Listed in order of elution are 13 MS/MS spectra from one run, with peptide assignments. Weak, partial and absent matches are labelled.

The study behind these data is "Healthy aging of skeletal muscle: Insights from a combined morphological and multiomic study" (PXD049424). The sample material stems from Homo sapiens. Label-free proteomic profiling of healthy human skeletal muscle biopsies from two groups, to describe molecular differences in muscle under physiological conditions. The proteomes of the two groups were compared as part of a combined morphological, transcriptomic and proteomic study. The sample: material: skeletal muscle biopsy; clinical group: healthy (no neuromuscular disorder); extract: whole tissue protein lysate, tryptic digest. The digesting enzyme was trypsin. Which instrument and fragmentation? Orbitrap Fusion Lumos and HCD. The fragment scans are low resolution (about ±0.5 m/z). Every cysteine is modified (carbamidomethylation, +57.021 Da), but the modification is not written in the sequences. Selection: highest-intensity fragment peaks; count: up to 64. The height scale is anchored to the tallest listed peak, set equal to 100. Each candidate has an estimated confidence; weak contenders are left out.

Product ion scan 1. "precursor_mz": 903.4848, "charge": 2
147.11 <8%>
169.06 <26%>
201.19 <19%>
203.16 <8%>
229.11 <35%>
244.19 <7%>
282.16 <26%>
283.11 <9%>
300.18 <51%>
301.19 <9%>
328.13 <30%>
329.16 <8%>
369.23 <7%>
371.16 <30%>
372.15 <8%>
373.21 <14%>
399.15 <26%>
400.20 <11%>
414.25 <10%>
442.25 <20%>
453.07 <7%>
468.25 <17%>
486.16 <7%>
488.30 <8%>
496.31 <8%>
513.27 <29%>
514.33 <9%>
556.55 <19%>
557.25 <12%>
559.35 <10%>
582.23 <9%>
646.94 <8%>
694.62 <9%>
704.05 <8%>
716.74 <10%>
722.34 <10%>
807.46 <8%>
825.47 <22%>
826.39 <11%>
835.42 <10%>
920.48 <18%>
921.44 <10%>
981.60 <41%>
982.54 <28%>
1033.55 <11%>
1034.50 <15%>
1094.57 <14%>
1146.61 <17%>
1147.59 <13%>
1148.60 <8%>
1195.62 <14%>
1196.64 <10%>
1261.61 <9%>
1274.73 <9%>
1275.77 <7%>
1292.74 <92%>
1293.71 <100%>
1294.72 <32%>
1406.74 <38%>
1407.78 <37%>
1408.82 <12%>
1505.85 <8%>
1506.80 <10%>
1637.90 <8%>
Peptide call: APMVNPTLGVHEADLLK with an M+1 precursor
P(correct): 0.90
Assignments: 147.11 y1+; 373.21 y3+; 488.30 y4+; 559.35 y5+; 825.47 y7+; 981.60 y9+; 1094.57 y10+; 1195.62 y11+; 1292.74 y12+; 646.94 y12++; 1406.74 y13+; 704.05 y13++; 1505.85 y14+; 169.06 b2+; 300.18 b3+; 399.15 b4+; 513.27 b5+; 1274.73 y12-H2O+; 282.16 b3-H2O+; 496.31 b5-NH3+; 371.16 a4+; 582.23 a6+; 514.33 b5+ M+1; 826.39 y7+ M+1; 982.54 y9+ M+1; 1196.64 y11+ M+1; 1407.78 y13+ M+1; 1506.80 y14+ M+1

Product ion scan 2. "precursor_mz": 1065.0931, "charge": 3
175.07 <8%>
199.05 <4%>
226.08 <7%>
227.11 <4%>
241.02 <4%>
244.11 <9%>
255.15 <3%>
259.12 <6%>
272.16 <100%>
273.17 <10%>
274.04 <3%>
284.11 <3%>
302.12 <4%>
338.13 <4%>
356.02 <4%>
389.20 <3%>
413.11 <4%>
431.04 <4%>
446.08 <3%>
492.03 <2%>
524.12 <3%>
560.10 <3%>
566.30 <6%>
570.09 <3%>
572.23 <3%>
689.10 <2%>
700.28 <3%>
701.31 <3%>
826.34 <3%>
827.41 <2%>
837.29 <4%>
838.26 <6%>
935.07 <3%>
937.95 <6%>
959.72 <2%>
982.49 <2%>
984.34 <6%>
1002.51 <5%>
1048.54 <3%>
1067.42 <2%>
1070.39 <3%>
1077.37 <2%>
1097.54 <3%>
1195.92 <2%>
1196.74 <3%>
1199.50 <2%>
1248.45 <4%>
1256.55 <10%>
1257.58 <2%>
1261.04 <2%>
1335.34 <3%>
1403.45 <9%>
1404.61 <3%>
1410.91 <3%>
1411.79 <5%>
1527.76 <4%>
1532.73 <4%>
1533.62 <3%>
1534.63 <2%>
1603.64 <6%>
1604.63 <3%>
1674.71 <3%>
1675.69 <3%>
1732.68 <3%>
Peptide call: ENEN(deam)GEEEEEEAEFGEEDLFHQQGDPR
P(correct): 0.85
Close rivals: another sequence or form (prob. 0.15)
Precursor error: +0.7 ppm
Assignments: 175.07 y1+; 272.16 y2+; 572.23 y5+; 700.28 y6+; 837.29 y7+; 1097.54 y9+; 1527.76 y13+; 1674.71 y14+; 937.95 y16++; 1002.51 y17++; 1195.92 y20++; 1532.73 y26++; 244.11 b2+; 255.15 y2-NH3+; 226.08 b2-H2O+; 356.02 b3-NH3+; 1675.69 y14+ M+1

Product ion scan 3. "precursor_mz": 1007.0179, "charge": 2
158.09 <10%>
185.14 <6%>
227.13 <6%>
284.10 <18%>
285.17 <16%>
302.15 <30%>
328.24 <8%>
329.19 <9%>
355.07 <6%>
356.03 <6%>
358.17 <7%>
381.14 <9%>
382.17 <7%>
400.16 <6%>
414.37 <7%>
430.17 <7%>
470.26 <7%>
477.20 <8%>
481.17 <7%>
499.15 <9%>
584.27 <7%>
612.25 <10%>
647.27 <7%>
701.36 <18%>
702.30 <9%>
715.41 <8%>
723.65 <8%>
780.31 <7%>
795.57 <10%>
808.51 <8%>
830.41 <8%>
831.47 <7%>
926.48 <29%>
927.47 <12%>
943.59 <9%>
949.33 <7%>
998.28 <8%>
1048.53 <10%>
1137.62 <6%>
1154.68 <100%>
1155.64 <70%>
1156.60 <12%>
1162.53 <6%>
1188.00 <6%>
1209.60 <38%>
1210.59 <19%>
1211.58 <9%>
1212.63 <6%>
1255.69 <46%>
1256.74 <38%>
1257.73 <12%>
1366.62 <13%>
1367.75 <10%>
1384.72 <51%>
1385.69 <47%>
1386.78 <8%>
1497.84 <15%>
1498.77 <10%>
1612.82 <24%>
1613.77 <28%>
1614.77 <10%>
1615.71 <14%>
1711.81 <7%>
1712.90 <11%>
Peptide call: GSR(cit)VDIETPNLEGTLTGPR
P(correct): 0.99
Precursor error: +1.9 ppm
Assignments: 329.19 y3+; 430.17 y4+; 701.36 y7+; 830.41 y8+; 943.59 y9+; 1154.68 y11+; 1255.69 y12+; 1384.72 y13+; 1497.84 y14+; 1612.82 y15+; 1711.81 y16+; 302.15 b3+; 158.09 y1-NH3+; 926.48 y9-NH3+; 1137.62 y11-NH3+; 1366.62 y13-H2O+; 284.10 b3-H2O+; 499.15 b5-NH3+; 612.25 b6-NH3+; 702.30 y7+ M+1; 927.47 y9-NH3+ M+1; 1155.64 y11+ M+1; 1256.74 y12+ M+1; 1367.75 y13-H2O+ M+1; 1385.69 y13+ M+1; 1498.77 y14+ M+1; 1613.77 y15+ M+1

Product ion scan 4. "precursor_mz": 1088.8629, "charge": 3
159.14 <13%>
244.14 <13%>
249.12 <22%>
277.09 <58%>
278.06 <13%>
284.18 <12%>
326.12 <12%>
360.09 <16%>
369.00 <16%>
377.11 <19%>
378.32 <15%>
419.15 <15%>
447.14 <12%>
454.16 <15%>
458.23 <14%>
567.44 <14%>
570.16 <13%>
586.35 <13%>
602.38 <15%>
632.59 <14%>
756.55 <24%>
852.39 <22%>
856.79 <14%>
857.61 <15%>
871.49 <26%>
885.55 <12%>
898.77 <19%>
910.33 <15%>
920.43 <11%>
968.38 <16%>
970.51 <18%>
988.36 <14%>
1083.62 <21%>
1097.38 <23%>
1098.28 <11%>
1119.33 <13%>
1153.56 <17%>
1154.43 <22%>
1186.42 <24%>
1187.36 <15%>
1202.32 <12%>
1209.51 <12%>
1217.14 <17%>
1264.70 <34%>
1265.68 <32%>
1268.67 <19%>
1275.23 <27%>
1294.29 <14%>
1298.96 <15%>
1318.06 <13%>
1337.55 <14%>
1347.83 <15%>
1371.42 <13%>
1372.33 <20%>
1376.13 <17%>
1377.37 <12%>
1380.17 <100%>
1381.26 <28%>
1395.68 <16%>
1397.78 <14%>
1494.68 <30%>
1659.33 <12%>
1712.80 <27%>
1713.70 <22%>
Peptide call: FETQPLDQISEESHNIMPSIDHIQGGNVK with an M+1 precursor
P(correct): 0.70
Close rivals: FETQPLDQISEESHN(deam)IMPSIDHIQGGNVK (prob. 0.15); another sequence or form (prob. 0.15)
Assignments for the first candidate: 602.38 y6+; 852.39 y8+; 1264.70 y12+; 988.36 y18++; 1153.56 y21++; 1217.14 y22++; 1380.17 y25++; 920.43 y25+++; 1494.68 y27++; 277.09 b2+; 871.49 y16-H2O++; 1083.62 b19-H2O++; 249.12 a2+; 360.09 y3+ or b3-H2O+; 1395.68 y13+ or b24++; 1265.68 y12+ M+1

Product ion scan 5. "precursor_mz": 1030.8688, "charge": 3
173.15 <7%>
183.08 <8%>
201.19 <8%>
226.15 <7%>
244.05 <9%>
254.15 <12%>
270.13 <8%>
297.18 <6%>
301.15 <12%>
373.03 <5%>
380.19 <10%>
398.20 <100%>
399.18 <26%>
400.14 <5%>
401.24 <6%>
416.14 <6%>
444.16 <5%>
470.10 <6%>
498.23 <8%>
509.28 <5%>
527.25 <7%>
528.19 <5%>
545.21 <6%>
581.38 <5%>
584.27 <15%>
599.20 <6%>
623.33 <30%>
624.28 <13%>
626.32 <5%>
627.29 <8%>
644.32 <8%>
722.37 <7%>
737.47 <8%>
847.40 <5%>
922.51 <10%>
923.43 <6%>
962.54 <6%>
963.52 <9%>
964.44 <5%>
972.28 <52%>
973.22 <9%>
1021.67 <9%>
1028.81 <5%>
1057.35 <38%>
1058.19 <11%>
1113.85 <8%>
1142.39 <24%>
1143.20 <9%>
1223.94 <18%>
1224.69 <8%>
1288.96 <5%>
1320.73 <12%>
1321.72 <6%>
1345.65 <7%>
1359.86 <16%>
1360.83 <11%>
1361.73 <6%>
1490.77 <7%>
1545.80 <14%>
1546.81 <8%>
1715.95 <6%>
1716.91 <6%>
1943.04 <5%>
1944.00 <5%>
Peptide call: VTAENEYGIGLPAQ(deam)TADPIKVAEVPQPPGK
P(correct): 0.50
Close rivals: VTAENEYGIGLPAQTADPIKVAEVPQPPGK with an M+1 precursor (prob. 0.20); another sequence or form (prob. 0.30)
Assignments for the first candidate: 301.15 y3+; 398.20 y4+; 623.33 y6+; 722.37 y7+; 922.51 y9+; 1021.67 y10+; 1359.86 y13+; 972.28 y19++; 1057.35 y21++; 1113.85 y22++; 1142.39 y23++; 1223.94 y24++; 1288.96 y25++; 1345.65 y26++; 201.19 b2+; 401.24 b4+; 644.32 b6+; 380.19 y4-H2O+; 509.28 y5-NH3+; 183.08 b2-H2O+; 254.15 b3-H2O+; 498.23 b5-NH3+; 626.32 b6-H2O+; 627.29 b6-NH3+; 847.40 b8-NH3+; 962.54 b19-H2O++; 173.15 a2+; 244.05 a3+; 1545.80 y15+ or b15+; 399.18 y4+ M+1; 624.28 y6+ M+1; 923.43 y9+ M+1; 1360.83 y13+ M+1

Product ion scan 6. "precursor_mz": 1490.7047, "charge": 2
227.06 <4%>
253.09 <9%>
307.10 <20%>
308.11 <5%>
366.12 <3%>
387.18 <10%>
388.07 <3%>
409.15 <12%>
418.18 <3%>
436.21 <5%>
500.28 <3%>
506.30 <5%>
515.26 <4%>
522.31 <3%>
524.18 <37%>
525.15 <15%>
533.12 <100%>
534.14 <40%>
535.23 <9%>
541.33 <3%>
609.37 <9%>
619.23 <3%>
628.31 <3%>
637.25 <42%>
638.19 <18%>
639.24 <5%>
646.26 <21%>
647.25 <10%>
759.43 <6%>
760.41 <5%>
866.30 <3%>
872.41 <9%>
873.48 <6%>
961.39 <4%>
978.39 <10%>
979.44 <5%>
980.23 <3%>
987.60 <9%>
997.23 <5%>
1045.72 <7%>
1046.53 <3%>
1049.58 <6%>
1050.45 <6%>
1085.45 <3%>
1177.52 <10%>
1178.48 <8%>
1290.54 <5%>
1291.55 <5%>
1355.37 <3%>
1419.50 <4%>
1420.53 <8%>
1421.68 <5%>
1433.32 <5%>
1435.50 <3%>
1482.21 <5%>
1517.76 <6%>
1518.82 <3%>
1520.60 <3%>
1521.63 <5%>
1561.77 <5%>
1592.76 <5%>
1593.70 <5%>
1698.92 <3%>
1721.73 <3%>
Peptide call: DGVHDIPEDAQ(deam)LETAENSSVIIIPECK
P(correct): 0.55
Close rivals: DGVHDIPEDAQLETAEN(deam)SSVIIIPECK (prob. 0.10); another sequence or form (prob. 0.35)
Assignments for the first candidate: 307.10 y2+; 436.21 y3+; 533.12 y4+; 646.26 y5+; 759.43 y6+; 872.41 y7+; 1433.32 y26++; 409.15 b4+; 524.18 b5+; 637.25 b6+; 978.39 b9+; 1178.48 b11+; 1291.55 b12+; 1420.53 b13+; 1521.63 b14+; 1592.76 b15+; 1721.73 b16+; 418.18 y3-H2O+; 515.26 y4-H2O+; 628.31 y5-H2O+; 506.30 b5-H2O+; 619.23 b6-H2O+; 961.39 b9-NH3+; 609.37 a6+; 525.15 b5+ M+1; 534.14 y4+ M+1; 638.19 b6+ M+1; 647.25 y5+ M+1; 873.48 y7+ M+1; 979.44 b9+ M+1; 1421.68 b13+ M+1; 1593.70 b15+ M+1

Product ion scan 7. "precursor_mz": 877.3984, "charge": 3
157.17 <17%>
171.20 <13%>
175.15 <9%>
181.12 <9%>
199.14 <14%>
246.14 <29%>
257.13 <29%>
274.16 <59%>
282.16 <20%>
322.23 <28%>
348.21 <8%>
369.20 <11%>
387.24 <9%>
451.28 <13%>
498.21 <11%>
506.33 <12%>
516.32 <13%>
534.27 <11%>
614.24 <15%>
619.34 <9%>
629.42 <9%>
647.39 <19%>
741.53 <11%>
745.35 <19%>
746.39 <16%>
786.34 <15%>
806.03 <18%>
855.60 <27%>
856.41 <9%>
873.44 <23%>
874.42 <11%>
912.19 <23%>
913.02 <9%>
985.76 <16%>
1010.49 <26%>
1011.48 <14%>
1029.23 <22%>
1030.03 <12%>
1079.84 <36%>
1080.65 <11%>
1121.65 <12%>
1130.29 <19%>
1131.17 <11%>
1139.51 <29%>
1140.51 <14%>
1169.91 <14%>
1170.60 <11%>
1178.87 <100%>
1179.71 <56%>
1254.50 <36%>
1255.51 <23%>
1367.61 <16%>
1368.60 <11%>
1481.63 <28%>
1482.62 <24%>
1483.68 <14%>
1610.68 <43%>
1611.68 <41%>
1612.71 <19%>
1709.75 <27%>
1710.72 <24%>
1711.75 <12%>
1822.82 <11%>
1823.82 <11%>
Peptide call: LCPTTSFLVEN(deam)LDEHQMYEFR
P(correct): 0.45
Close rivals: LCPTTSFLVENLDEHQ(deam)MYEFR (prob. 0.35); another sequence or form (prob. 0.20)
Assignments for the first candidate: 175.15 y1+; 322.23 y2+; 451.28 y3+; 614.24 y4+; 745.35 y5+; 873.44 y6+; 1010.49 y7+; 1139.51 y8+; 1254.50 y9+; 1367.61 y10+; 1079.84 y17++; 1178.87 y19++; 274.16 b2+; 157.17 y1-H2O+; 246.14 a2+; 1121.65 y18-H2O++ or y8-H2O+; 874.42 y6+ M+1; 1011.48 y7+ M+1; 1140.51 y8+ M+1; 1255.51 y9+ M+1; 1368.60 y10+ M+1

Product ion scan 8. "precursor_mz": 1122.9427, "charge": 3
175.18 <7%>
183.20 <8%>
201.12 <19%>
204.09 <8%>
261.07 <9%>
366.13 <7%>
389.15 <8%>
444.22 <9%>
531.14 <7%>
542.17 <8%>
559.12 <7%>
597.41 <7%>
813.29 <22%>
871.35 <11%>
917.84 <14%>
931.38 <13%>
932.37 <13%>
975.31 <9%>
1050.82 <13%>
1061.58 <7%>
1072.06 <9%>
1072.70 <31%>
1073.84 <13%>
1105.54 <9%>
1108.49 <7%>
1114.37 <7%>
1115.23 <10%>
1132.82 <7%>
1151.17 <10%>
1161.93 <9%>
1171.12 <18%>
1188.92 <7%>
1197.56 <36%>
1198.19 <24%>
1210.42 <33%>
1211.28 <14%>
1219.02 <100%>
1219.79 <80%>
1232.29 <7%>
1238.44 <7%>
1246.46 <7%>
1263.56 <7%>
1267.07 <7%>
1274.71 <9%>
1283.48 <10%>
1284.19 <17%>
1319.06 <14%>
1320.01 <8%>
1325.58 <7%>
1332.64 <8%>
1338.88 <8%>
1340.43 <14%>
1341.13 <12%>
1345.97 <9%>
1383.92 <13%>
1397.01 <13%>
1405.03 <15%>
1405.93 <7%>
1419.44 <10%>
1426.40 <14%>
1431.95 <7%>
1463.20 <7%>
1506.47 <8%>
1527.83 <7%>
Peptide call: SLLSSAENEPPVPLVSNWRPPQ(deam)PINNRVVR
P(correct): 0.40
Close rivals: SLLSSAENEPPVPLVSNWRPPQPINN(deam)RVVR (prob. 0.15); SLLSSAENEPPVPLVSNWR(cit)PPQPINNRVVR (prob. 0.05); SLLSSAENEPPVPLVSN(deam)WRPPQPINNRVVR (prob. 0.05); another sequence or form (prob. 0.35)
Assignments for the first candidate: 175.18 y1+; 597.41 y10++; 917.84 y15++; 1072.06 y18++; 1219.02 y21++; 1283.48 y22++; 1340.43 y23++; 1405.03 y24++; 201.12 b2+; 559.12 b6+; 931.38 b9+; 183.20 b2-H2O+; 1108.49 b11-NH3+

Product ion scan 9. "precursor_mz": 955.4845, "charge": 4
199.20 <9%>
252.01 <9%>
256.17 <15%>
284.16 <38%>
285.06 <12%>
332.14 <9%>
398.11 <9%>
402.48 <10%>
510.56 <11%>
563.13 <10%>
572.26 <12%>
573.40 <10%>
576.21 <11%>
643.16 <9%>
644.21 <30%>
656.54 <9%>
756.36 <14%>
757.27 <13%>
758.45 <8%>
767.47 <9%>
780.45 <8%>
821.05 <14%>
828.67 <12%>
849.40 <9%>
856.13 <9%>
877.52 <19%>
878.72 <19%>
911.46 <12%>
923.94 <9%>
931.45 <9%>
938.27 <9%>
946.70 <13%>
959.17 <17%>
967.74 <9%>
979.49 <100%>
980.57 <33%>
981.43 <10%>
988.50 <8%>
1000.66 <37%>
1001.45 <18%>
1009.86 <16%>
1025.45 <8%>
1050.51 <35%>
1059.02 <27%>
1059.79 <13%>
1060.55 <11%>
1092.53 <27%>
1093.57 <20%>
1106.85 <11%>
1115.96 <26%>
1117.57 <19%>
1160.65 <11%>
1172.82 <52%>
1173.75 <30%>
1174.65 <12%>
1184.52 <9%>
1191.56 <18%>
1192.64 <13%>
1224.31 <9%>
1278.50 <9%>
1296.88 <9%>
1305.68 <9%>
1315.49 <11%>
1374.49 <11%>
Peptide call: LGTIRPSSSVMNMHEIYTVLNPGEVLPTAFEASEK with an M+1 precursor
P(correct): 0.85
Close rivals: another sequence or form (prob. 0.15)
Assignments: 563.13 y5+; 979.49 y9+; 1092.53 y10+; 1191.56 y11+; 1374.49 b13+; 756.36 b14++; 821.05 b15++; 877.52 b16++; 959.17 b17++; 1009.86 b18++; 1059.02 b19++; 1115.96 b20++; 1172.82 b21++; 1000.66 b18-H2O++; 1050.51 b19-H2O++ or b19-NH3++; 980.57 y9+ M+1; 1093.57 y10+ M+1; 1192.64 y11+ M+1

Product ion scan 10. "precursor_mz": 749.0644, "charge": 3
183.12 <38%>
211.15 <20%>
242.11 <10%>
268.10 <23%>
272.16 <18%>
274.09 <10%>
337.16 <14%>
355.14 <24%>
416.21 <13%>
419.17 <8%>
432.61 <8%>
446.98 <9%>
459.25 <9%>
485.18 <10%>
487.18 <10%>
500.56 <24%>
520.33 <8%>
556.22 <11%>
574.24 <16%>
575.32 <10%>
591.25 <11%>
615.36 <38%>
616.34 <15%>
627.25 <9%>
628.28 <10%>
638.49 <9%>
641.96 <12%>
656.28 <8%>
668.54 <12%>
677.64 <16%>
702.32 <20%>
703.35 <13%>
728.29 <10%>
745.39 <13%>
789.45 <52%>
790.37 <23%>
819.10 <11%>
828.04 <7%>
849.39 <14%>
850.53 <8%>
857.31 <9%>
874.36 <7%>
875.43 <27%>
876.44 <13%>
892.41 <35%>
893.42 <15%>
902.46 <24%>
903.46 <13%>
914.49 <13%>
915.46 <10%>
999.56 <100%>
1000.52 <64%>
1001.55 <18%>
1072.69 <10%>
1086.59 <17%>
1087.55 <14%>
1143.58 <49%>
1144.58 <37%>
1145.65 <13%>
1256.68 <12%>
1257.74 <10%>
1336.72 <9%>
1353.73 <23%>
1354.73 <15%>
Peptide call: R(cit)TFGGAPGFPLGSPLSSPVFPR
P(correct): 0.90
Precursor error: +1.0 ppm
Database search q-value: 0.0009
Assignments: 272.16 y2+; 419.17 y3+; 615.36 y5+; 702.32 y6+; 789.45 y7+; 902.46 y8+; 999.56 y9+; 1086.59 y10+; 1143.58 y11+; 1256.68 y12+; 1353.73 y13+; 677.64 y13++; 828.04 y16++; 520.33 b5+; 591.25 b6+; 745.39 b8+; 892.41 b9+; 446.98 b9++; 1336.72 y13-NH3+; 668.54 y13-H2O++; 819.10 y16-H2O++; 242.11 b2-NH3+; 574.24 b6-NH3+; 728.29 b8-NH3+; 874.36 b9-H2O+; 875.43 b9-NH3+; 616.34 y5+ M+1; 790.37 y7+ M+1; 876.44 b9-NH3+ M+1; 893.42 b9+ M+1; 903.46 y8+ M+1; 1000.52 y9+ M+1; 1144.58 y11+ M+1; 1257.74 y12+ M+1; 1354.73 y13+ M+1

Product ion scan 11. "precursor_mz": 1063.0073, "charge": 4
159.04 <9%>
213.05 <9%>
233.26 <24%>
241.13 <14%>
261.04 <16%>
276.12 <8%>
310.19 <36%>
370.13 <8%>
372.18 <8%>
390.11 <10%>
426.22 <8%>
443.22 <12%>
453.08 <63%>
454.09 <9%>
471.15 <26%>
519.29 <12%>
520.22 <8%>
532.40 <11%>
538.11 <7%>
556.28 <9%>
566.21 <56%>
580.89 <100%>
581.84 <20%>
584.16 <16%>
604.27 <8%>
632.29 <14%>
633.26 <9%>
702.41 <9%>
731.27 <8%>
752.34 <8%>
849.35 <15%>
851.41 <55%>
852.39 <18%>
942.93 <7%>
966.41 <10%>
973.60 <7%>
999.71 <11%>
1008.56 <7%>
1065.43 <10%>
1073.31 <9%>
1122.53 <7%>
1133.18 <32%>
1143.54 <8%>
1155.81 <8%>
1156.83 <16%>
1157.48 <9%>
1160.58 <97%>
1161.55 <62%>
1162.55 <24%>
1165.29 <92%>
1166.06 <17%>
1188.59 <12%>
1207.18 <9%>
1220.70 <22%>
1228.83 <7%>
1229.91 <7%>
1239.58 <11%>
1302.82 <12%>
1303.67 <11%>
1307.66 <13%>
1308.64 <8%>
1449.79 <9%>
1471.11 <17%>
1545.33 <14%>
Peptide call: FLEELLTTQCDRFSQEEIKNMWAAFPPDVGGNVDYK with an M+1 precursor
P(correct): 0.85
Close rivals: another sequence or form (prob. 0.15)
Assignments: 310.19 y2+; 213.05 y3++; 752.34 y7+; 851.41 y8+; 426.22 y8++; 966.41 y9+; 532.40 y10++; 1160.58 y11+; 580.89 y11++; 1307.66 y12+; 261.04 b2+; 390.11 b3+; 519.29 b4+; 632.29 b5+; 999.71 b16++; 1471.11 b24++; 1133.18 b28+++; 1143.54 y11-NH3+; 372.18 b3-H2O+; 233.26 a2+; 604.27 a5+; 1449.79 y14+ or y25++; 159.04 W immonium; 852.39 y8+ M+1; 1161.55 y11+ M+1; 1308.64 y12+ M+1

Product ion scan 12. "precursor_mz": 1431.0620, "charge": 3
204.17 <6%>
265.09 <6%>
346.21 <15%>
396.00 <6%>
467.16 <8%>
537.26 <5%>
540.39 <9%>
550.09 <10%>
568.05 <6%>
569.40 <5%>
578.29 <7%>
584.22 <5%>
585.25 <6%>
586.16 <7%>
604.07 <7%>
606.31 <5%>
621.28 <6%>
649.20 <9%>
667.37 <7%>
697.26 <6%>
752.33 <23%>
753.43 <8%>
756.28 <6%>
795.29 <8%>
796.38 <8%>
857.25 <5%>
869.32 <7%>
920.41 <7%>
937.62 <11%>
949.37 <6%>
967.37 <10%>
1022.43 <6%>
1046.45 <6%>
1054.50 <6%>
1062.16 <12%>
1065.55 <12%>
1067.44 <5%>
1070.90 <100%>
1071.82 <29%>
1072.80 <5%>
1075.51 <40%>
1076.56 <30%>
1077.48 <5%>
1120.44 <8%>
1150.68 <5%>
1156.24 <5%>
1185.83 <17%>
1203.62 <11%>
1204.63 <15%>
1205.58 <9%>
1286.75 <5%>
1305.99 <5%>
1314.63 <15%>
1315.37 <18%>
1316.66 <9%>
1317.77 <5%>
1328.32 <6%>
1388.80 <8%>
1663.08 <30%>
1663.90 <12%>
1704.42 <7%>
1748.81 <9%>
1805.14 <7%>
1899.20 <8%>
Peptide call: VTYMTAQGDPEEEVIGTVMVPGSQNN(deam)LLLKPLLPDTEYK
P(correct): 0.25
Close rivals: VTYMTAQGDPEEEVIGTVMVPGSQN(deam)NLLLKPLLPDTEYK (prob. 0.20); VTYMTAQGDPEEEVIGTVMVPGSQNNLLLKPLLPDTEYK with an M+1 precursor (prob. 0.20); VTYMTAQGDPEEEVIGTVMVPGSQ(deam)NNLLLKPLLPDTEYK (prob. 0.15); another sequence or form (prob. 0.20)
Assignments for the first candidate: 540.39 y4+; 752.33 y6+; 1075.51 y9+; 1203.62 y10+; 1316.66 y11+; 1022.43 y18++; 1070.90 y19++; 1120.44 y20++; 1314.63 y24++; 1663.08 y30++; 1748.81 y32++; 1899.20 y35++; 667.37 b6+; 795.29 b7+; 967.37 b9+; 1062.16 y19-H2O++; 346.21 b3-H2O+; 578.29 b5-H2O+; 649.20 b6-H2O+; 949.37 b9-H2O+; 1046.45 b10-H2O+; 467.16 a4+; 753.43 y6+ M+1; 1076.56 y9+ M+1

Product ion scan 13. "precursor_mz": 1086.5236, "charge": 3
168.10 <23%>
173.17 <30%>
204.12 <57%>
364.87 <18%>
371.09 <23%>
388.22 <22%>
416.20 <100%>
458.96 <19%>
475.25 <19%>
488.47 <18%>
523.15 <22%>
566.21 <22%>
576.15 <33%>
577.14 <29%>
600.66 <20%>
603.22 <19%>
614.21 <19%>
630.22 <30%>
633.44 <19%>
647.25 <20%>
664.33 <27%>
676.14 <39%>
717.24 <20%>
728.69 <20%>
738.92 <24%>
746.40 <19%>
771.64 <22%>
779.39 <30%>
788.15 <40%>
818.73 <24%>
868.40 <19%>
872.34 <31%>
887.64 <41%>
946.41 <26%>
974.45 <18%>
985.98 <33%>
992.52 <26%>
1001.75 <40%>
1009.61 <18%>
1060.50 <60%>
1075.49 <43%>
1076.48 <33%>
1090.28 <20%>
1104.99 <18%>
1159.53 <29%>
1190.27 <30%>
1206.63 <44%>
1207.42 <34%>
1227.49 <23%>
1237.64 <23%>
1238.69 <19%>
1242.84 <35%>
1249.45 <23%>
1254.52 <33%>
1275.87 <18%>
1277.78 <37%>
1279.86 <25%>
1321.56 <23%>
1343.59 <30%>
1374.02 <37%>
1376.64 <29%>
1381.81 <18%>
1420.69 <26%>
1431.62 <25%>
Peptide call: NYDGDVQSDILAQGFGSLGLMTSVLVCPDGK with an M+1 precursor
P(correct): 0.90
Assignments: 204.12 y2+; 416.20 y4+; 576.15 y5+; 974.45 y9+; 1075.49 y10+; 1206.63 y11+; 1376.64 y13+; 664.33 b6+; 738.92 b14++; 647.25 b6-NH3+; 1076.48 y10+ M+1